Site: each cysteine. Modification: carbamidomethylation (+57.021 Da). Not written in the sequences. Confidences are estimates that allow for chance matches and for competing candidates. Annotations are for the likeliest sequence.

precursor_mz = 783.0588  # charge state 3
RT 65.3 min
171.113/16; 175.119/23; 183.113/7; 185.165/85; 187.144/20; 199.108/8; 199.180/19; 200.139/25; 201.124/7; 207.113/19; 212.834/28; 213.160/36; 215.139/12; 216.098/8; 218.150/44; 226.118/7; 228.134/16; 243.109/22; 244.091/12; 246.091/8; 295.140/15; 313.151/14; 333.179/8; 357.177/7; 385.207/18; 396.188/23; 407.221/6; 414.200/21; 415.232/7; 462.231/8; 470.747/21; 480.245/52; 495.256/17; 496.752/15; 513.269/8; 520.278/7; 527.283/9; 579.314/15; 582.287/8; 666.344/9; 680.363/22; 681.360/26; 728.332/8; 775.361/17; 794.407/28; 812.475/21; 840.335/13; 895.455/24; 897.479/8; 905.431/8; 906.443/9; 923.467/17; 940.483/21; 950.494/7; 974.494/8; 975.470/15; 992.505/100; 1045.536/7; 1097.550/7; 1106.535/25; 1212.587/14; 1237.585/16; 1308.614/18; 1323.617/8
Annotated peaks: 171.113 internal VA, 185.165 a2, 199.108 internal PT, 200.139 y2-18, 201.124 y2-17, 213.160 b2, 216.098 internal TN, 218.150 y2, 228.134 internal QV, 243.109 internal NQ, 244.091 internal GDA, 246.091 internal MN, 295.140 internal NPT-18, 313.151 internal NPT, 333.179 y3, 385.207 b4, 414.200 internal PTNT, 462.231 y4-18, 470.747 b9^2+, 480.245 y4, 496.752 y9^2+, 513.269 internal PTNTV, 520.278 b10^2+, 527.283 b6, 579.314 y5, 680.363 y6, 681.360 b7-17, 794.407 y7, 895.455 y8, 923.467 b9-17, 940.483 b9, 974.494 y9-18, 975.470 y9-17, 992.505 y9, 1106.535 y10, 1237.585 y11, 1308.614 y12
Interpretation: LVGDAAK[+43.0058]NQVAMNPTNTVFDAK 0.90
Molecular formula: C100H163N29O34S
Monoisotopic mass: 2346.1638 Da
Precursor error: -3.9 ppm
Cleavages seen: 15 of 21
Protein: Heat shock protein 70 (DPMN_076441, A0A9D3YM93)
Location: 50-71
Organism: Dreissena polymorpha
Precursor neutral mass: 2346.155 Da

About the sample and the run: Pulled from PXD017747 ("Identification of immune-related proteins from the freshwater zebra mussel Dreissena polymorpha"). Sample species: Dreissena polymorpha. Proteolytic enzyme: trypsin. The mass spectrometer was Q Exactive HF.